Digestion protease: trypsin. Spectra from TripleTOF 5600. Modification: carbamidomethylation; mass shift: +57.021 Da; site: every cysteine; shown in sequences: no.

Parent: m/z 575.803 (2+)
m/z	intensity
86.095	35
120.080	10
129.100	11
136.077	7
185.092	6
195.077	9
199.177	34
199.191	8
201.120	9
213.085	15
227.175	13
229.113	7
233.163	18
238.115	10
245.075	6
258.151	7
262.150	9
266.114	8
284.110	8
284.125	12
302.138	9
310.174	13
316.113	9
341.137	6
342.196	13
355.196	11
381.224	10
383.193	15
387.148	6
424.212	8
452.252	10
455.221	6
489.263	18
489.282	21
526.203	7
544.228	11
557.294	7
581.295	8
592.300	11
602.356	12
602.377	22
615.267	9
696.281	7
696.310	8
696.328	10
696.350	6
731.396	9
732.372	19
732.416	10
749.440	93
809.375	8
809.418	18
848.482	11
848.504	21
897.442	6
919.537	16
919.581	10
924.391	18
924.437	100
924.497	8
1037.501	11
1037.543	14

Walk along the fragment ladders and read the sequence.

Precursor: m/z 575.803; charge: 2+; neutral mass: 1149.591 Da.

y series, read from the C-terminus, starting from water plus a proton (19.018):
y2 310.174: +291.156 = maybe K + Y; order not shown
y4 452.252: +142.078 = tentatively A + A
y5 581.295: +129.043 = E
y6 696.328: +115.033 = D
y7 809.418: +113.090 = L/I
y8 924.437: +115.019 = D
End of the y ladder to MH+: 226.16 = tentatively L/I + L/I

We read the b series from the N-terminus, starting from a proton (1.007):
b2 227.175: +226.168 = tentatively L/I + L/I
b3 342.196: +115.021 = D

Sequence with mass gaps: [226.168 Da]DLDE[142.078 Da][291.156 Da]. Each L may be isoleucine.

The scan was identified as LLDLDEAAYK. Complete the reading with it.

226.168: LL, 226.168 by calculation
142.078: AA, 142.074 by calculation
291.156: YK, 291.158 by calculation
Whole peptide: calculated 1149.592 Da, measured 1149.591.

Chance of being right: 99%
Peak labels: {"y2": 310.174, "y4": 452.252, "y5": 581.295, "y6": 696.328, "y7": 809.418, "y8": 924.437, "y9": 1037.501, "b2": 227.175, "b3": 342.196, "a2": 199.177, "internal-DEA": 316.113, "imm L/I": 86.095, "imm Y": 136.077}